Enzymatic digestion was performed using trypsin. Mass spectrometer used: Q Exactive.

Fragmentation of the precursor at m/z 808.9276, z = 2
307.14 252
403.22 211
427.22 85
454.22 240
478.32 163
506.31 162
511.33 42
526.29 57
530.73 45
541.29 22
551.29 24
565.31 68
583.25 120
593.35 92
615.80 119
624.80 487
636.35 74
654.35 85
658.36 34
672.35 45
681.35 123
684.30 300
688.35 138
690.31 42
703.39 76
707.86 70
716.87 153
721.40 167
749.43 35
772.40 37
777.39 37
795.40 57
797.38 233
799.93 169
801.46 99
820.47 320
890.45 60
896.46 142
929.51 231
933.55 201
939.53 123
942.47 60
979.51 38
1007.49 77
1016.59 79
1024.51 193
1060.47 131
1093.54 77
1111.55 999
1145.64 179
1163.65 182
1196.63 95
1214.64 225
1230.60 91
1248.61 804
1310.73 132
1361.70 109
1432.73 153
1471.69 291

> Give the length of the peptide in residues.
Residues: 14.

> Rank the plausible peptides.
AIALHSQVITEFC(cam)K
Assignment confidence: 99%
Other candidates: none close

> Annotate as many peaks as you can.
y9 (1111.55) | y10 (1248.61) | y10^2 (624.80) | b8 (820.47) | y5 (684.30) | y2 (307.14) | y3 (454.22) | y6 (797.38) | b9 (933.55) | y8 (1024.51) | b11 (1163.65) | b11-H2O (1145.64) | p-H2O^2 (799.93) | b7 (721.40) | b5 (506.31) | y12 (1432.73) | y12^2 (716.87) | y7 (896.46) | b12 (1310.73) | y11^2 (681.35) | y4 (583.25) | y10-H2O^2 (615.80) | y11 (1361.70) | b6 (593.35) | y10-H2O (1230.60) | b10-H2O (1016.59) | y9-H2O (1093.54) | y8-NH3 (1007.49) | b7-H2O (703.39) | y12-H2O^2 (707.86) | y11-H2O^2 (672.35)

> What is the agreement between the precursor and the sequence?
With a calculated m/z of 808.9269, the error comes to +0.9 ppm.

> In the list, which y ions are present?
y2, y3, y4, y5, y6, y7, y8, y9, y10, y11 and y12.

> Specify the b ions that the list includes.
b5, b6, b7, b8, b9, b11 and b12.

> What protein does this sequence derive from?
Protein PROTON GRADIENT REGULATION 5, chloroplastic (PGR5, Q9SL05), residues 93 to 106; it is shared, with other genes numbering 1.